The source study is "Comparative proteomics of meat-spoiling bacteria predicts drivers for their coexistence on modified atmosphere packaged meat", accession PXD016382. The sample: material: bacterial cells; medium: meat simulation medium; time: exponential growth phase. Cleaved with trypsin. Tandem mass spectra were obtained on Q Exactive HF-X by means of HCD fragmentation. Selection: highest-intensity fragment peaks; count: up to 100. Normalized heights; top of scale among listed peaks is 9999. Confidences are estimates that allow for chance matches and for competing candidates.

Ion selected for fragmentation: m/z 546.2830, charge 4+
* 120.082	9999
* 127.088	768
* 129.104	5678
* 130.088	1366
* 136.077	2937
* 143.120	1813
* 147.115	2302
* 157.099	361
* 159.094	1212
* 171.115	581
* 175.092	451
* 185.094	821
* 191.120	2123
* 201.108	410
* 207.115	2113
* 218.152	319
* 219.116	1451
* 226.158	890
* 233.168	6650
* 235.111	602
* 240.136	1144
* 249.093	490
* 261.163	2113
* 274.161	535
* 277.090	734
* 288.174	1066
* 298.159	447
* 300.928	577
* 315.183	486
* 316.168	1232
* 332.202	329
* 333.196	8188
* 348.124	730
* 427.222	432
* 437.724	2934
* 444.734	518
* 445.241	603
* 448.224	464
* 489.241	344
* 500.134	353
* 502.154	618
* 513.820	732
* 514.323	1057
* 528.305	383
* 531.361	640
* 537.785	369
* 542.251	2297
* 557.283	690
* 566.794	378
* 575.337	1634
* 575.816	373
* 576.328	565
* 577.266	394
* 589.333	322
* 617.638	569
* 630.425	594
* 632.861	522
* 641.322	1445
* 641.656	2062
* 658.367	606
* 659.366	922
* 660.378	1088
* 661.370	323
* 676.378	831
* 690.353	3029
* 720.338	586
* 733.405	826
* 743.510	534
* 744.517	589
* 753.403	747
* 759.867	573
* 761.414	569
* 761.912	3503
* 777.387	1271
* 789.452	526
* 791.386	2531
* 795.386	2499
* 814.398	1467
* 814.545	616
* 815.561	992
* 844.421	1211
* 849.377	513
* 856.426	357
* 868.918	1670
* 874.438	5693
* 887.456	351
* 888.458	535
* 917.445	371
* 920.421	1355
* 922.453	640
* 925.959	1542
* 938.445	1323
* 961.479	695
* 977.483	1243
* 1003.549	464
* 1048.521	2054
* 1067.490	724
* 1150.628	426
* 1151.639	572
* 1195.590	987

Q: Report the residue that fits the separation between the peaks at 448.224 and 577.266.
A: The separation is 129.042, consistent with glutamate (E) at residue mass 129.043.

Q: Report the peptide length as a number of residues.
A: It contains 18 residues.

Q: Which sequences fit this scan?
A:
1. IFAYGIRDDEKPSLEDWK (99%)

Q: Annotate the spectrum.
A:
imm F 120.082
y2 333.196
a2 233.168
y7 874.438
y1-H2O 129.104
y5 690.353
imm Y 136.077
y7++ 437.724
y1 147.115
int PSLED 542.251
int FA-CO 191.120
int AY-CO 207.115
b2 261.163
y16+++ M+1 641.656
int GI-CO 143.120
y15++ 925.959
int FA 219.116
y16+++ 641.322
y1-NH3 130.088
y6 777.387
y2-NH3 316.168
imm W 159.094
y14++ 844.421
int KP 226.158
int PS 185.094
y16++ 961.479
y9-H2O++ 557.283
int AY 235.111
int GI 171.115
y15+++ 617.638
y2-H2O 315.183
y3 448.224
int PSLE 427.222
y4 577.266
y15-NH3++ 917.445
int PS-CO 157.099
y7-H2O 856.426
b3 332.202
Apparently also in the isolation window: M(ox)EALVLTGIK, charge 2, m/z 545.82; its peaks: b2 277.090, b3 348.124, y6 630.425, y7 743.510, y8 814.545